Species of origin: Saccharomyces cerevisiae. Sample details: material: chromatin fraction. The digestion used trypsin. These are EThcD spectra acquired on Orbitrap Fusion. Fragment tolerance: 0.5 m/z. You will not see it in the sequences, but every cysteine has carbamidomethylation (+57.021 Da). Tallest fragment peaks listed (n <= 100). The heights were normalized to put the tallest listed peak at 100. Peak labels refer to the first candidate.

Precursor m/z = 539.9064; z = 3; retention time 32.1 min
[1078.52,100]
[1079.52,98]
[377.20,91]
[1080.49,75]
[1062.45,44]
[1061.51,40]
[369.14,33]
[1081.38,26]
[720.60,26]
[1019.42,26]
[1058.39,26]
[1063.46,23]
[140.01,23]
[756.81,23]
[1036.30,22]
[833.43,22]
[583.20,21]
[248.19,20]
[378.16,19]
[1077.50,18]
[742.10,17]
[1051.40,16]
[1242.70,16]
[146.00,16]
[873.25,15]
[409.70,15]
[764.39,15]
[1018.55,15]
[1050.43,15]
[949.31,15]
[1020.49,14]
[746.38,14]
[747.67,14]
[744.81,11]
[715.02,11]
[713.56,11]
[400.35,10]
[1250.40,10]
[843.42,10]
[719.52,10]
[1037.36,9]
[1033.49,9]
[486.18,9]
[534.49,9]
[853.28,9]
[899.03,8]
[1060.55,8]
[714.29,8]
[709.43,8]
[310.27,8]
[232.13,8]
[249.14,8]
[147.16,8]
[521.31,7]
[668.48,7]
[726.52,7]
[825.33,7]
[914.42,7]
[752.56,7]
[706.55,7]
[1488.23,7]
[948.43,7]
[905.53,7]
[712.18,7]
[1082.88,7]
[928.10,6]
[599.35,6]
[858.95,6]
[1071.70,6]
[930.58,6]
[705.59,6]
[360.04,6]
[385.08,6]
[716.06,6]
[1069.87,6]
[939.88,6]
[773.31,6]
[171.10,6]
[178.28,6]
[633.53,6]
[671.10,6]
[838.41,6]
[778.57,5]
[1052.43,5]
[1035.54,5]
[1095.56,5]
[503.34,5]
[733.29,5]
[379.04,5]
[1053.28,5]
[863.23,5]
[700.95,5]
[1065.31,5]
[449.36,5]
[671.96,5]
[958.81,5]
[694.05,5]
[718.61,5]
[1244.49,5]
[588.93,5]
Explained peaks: 1078.52 is y9-NH3, 377.20 is c3, 369.14 is z3, 1019.42 is b8, 1036.30 is c8, 833.43 is z7, 583.20 is z5, 248.19 is y2, 1242.70 is z10, 873.25 is c7, 746.38 is z6, 744.81 is c12^2, 1250.40 is c10, 534.49 is p-NH3^3, 948.43 is z8, 599.35 is y5, 1095.56 is y9
Shortlist:
- ACQYMDSYTIHTK: 0.99
Mods: only the fixed ones | Formula: C69H104N18O23S2 | Mass error: +0.7 ppm | Matched intensity: 30% | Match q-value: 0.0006 | Protein's organism: Saccharomyces cerevisiae | Residues whose order the peaks leave open: A1-Q3, T9-I10